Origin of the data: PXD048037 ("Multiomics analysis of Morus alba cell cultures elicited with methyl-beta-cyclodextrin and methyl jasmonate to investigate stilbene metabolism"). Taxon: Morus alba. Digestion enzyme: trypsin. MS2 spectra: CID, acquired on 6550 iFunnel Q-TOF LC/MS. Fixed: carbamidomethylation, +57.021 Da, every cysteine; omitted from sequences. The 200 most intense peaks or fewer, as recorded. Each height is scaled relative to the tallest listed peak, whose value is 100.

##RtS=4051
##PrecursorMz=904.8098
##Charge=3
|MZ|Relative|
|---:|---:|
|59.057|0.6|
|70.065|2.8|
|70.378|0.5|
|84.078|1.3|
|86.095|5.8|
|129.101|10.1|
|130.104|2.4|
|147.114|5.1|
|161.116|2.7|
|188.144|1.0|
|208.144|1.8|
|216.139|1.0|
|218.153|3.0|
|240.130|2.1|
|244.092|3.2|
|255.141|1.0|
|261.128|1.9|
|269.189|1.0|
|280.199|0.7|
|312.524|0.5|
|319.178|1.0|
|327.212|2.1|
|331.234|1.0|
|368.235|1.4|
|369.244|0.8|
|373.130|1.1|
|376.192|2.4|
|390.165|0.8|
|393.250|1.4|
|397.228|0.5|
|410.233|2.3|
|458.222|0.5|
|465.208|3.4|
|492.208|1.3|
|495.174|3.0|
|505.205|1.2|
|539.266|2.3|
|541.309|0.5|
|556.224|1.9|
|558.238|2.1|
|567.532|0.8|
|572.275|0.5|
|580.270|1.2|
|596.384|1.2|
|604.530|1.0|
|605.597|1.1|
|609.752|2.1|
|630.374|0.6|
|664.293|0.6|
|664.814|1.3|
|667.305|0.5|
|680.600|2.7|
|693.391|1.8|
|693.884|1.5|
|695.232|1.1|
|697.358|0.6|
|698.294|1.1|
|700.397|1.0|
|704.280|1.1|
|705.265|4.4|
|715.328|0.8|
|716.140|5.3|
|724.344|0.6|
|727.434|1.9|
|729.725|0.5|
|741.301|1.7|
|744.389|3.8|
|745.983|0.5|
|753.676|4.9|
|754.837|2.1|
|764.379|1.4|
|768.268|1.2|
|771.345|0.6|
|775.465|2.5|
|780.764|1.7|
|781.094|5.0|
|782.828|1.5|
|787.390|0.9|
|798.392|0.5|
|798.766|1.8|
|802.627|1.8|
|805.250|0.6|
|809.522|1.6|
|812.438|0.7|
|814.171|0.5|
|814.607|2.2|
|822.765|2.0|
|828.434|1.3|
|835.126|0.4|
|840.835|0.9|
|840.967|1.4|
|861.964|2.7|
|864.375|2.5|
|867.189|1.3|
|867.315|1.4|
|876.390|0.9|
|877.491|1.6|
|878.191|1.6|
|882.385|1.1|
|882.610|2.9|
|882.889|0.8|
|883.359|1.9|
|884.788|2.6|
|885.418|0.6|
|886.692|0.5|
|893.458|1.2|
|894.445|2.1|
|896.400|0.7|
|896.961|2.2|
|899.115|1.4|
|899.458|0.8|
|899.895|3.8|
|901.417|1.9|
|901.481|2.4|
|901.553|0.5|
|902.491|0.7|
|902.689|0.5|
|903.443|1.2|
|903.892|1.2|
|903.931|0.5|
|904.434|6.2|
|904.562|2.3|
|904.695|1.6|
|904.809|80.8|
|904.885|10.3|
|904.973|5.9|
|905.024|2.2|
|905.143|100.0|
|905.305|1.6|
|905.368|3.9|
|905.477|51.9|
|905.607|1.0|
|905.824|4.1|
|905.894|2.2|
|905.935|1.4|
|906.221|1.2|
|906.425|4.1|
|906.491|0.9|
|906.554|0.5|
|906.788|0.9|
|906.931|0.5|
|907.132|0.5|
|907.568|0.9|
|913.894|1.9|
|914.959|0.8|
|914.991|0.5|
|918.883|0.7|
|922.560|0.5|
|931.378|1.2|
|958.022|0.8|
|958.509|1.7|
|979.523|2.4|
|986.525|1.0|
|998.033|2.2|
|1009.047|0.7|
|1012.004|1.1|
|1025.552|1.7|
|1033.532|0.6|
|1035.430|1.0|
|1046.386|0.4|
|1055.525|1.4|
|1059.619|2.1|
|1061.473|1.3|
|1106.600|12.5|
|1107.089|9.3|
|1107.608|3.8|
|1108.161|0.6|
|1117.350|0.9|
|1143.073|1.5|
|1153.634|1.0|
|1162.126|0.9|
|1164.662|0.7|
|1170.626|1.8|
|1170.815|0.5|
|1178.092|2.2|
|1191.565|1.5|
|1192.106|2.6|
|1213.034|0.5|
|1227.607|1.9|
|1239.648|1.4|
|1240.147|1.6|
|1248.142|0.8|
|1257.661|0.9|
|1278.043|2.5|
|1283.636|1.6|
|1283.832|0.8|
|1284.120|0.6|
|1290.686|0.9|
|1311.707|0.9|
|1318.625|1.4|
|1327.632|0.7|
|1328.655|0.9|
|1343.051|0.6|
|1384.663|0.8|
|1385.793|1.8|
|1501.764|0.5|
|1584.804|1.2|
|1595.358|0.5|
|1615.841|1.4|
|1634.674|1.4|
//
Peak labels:
m/z 904.809: p(3+)
m/z 1106.600: y21(2+)
m/z 129.101: y1-H2O
m/z 86.095: immonium L/I
m/z 147.114: y1
m/z 244.092: b3
m/z 218.153: y2
m/z 70.065: immonium P
m/z 130.104: y1-H2O M+1
m/z 901.481: y17(2+)
m/z 894.445: b9-NH3
m/z 327.212: GIR internal
m/z 1170.626: y22(2+)
m/z 693.391: y13(2+)
m/z 1385.793: y13
m/z 1240.147: b24-NH3(2+) M+1
m/z 1283.636: b25(2+)
m/z 899.115: p-NH3(3+)
m/z 1239.648: b24-NH3(2+)
m/z 1615.841: y15
m/z 893.458: b9-H2O
m/z 580.270: b6-H2O
m/z 373.130: b4
m/z 331.234: y3
m/z 1162.126: y22-NH3(2+)
m/z 1311.707: y12-NH3
m/z 1248.142: b24(2+)
m/z 1384.663: b14
m/z 958.022: y18(2+)
m/z 1327.632: b13
m/z 697.358: b7
m/z 798.392: b8
Peptide matches:
  [Formyl]-TGGEKPVTISVDDGIRPNTTLSDLAK (0.40)